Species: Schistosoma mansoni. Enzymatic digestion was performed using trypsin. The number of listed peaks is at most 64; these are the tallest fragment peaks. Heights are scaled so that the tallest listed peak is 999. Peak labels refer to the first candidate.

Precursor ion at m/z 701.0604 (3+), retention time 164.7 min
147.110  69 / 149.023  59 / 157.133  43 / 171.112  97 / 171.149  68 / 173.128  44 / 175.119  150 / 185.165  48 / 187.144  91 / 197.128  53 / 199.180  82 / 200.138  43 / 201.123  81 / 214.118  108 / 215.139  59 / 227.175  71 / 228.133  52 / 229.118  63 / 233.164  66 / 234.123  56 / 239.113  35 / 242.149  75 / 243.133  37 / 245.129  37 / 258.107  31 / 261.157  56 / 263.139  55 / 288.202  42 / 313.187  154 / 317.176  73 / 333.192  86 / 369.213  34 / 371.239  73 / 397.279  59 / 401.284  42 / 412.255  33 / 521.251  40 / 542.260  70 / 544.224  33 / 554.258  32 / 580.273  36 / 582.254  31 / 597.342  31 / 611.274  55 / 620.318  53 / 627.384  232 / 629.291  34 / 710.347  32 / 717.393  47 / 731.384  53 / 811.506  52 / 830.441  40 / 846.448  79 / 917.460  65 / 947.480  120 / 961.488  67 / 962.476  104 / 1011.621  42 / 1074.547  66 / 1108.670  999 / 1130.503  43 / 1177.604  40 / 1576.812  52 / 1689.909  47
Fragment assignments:
175.119	y(1)
288.202	y(2)
401.284	y(3)
627.384	y(5)
811.506	y(7)
1011.621	y(9)
1108.670	y(10)
1576.812	y(14)
1689.909	y(15)
171.112	b(2)
412.255	b(4)
1177.604	b(11)
313.187	internal AIQ
369.213	internal PSLA
Putative IDs:
* VAIQLN[Deamidated]DTHPSLAIPELLR (probable, 90%)
Elemental formula: C94H157N25O29; Calculated monoisotopic mass: 2100.1579 Da; Matched intensity: 41%; Bonds covered: 11 of 18; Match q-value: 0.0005; From protein: Alpha-1,4 glucan phosphorylase (A0A3Q0KNL7); Residues: 327-345; Observed mass: 2100.159 Da; Residues the ladder does not order: V1-A2, I3-Q4, N6-H9, A13-I14, P15-E16